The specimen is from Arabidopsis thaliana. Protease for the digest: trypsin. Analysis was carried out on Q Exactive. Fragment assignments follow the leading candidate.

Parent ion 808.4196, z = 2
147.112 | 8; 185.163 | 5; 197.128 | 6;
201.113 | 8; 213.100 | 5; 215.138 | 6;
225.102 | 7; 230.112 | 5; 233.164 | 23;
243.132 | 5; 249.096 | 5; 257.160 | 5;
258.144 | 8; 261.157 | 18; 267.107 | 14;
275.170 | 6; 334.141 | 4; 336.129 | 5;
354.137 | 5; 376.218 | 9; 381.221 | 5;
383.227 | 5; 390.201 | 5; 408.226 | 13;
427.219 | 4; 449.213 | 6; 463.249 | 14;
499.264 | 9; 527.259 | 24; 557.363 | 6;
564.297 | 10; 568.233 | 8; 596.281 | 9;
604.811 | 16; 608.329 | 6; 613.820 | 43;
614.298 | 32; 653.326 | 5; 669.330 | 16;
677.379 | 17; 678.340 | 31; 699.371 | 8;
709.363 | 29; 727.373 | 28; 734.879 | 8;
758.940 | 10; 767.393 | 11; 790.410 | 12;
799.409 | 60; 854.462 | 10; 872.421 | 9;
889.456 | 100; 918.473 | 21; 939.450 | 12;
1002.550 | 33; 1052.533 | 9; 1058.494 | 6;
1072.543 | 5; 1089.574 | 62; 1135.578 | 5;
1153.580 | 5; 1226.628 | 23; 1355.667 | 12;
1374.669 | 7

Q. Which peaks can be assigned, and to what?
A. y8 = 889.456, y10 = 1089.574, precursor-H2O²⁺ = 799.409, y11²⁺ = 613.820, y9 = 1002.550, b5 = 614.298, y12²⁺ = 678.340, b6-H2O = 709.363, b6 = 727.373, b4 = 527.259, y11 = 1226.628, a2 = 233.164, b2 = 261.157, y6 = 677.379, y12-H2O²⁺ = 669.330, y11-H2O²⁺ = 604.811, internal EH = 267.107, y4 = 463.249, b8 = 939.450, y12 = 1355.667, y5 = 564.297, a4 = 499.264, b5-H2O = 596.281, y8-NH3 = 872.421, b9 = 1052.533, y3 = 376.218, y2-NH3 = 258.144, y1 = 147.112, y13²⁺ = 734.879, internal LT-H2O = 197.128, y2 = 275.170, internal LT = 215.138, internal EHS-H2O = 336.129, internal EHS = 354.137, internal EH-H2O = 249.096, y2-H2O = 257.160, y10-NH3 = 1072.543, b10-H2O = 1135.578, internal IE = 243.132, b3 = 390.201, b10 = 1153.580, internal TQ = 230.112, internal PDLT = 427.219

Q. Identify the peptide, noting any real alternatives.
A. FIEHSLPDLTSTQK (confidence 99%)

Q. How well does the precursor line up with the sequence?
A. Theory gives m/z 808.4199; the error is then -0.4 ppm.